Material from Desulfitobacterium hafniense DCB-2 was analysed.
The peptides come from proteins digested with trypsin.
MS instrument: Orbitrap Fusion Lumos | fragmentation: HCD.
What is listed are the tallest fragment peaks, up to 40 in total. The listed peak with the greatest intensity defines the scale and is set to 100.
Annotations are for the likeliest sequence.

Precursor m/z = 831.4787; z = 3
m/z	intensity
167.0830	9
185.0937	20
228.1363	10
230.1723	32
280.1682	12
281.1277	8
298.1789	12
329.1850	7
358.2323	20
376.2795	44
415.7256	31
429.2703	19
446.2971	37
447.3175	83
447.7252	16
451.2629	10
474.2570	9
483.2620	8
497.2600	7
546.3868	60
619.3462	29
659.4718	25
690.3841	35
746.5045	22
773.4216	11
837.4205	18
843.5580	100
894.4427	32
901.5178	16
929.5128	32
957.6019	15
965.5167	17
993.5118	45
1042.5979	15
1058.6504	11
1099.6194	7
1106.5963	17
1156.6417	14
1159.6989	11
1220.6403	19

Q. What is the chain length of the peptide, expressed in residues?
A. Length: 20 residues.

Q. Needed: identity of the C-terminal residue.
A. Lysine, symbol K.

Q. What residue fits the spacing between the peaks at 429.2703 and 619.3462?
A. Difference 190.0759, in line with tryptophan (W) with oxidation to kynurenine (residue mass 190.0742).

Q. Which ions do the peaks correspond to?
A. 167.0830 internal PS-H2O | 185.0937 internal PS | 228.1363 internal IGG | 230.1723 cleaved tag | 280.1682 internal PSL-H2O | 298.1789 internal PSL | 329.1850 internal GGIT | 358.2323 b1 | 376.2795 y1 | 429.2703 b2 | 447.3175 y2 | 546.3868 y3 | 619.3462 b3 | 659.4718 y4 | 690.3841 b4 | 746.5045 y5 | 773.4216 b5-CH4SO | 837.4205 b5 | 843.5580 y6 | 894.4427 b6 | 929.5128 b7-CH4SO | 957.6019 y7 | 965.5167 a7 | 993.5118 b7 | 1042.5979 b8-CH4SO | 1058.6504 y8 | 1099.6194 b9-CH4SO | 1106.5963 b8 | 1156.6417 b10-CH4SO | 1159.6989 y9 | 1220.6403 b10

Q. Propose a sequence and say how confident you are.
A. {"[TMT6plex]-QAW[Trp->Kynurenin]AM[Oxidation]GVIGGITTNPSLVAK[TMT6plex]": "90%"}

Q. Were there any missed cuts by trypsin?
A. No missed cleavages.

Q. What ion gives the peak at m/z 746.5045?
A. The annotation at m/z 746.5045 is y5, which stands for the last 5 residues (SLVAK), charge 1+.